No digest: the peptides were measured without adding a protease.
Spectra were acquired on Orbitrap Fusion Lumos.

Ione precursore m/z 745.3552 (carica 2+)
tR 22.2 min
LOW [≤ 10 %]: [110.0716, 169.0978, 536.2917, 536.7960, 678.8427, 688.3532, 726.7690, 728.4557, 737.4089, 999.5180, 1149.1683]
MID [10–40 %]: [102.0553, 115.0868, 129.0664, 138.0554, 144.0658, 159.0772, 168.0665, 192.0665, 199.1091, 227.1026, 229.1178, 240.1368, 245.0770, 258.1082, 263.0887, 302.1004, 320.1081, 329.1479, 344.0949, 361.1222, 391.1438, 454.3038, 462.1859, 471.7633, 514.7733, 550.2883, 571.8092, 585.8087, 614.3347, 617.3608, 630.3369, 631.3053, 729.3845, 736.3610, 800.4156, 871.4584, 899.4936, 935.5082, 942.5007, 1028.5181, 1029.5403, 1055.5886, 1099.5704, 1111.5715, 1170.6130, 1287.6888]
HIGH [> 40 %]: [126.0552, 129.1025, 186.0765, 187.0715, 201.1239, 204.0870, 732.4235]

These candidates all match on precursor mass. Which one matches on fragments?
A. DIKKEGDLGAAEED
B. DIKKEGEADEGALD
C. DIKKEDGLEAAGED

Final answer: C, DIKKEDGLEAAGED. Number of matched b and y ions: 5 for A, 5 for B and 15 for C.

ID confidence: 99%
Fragment assignments: immonium E (102.0553) | a2 (201.1239) | b2 (229.1178) | y2-H2O (245.0770) | int(AGE) (258.1082) | y2 (263.0887) | y3-H2O (302.1004) | y3 (320.1081) | int(EAAG) (329.1479) | y4 (391.1438) | y5 (462.1859) | b9^2 (514.7733) | b10^2 (550.2883) | b11^2 (585.8087) | y12^2 (631.3053) | b13^2 (678.8427) | b6 (729.3845) | parent-H2O^2 (736.3610) | b8 (899.4936) | b9 (1028.5181) | b10 (1099.5704) | b11 (1170.6130)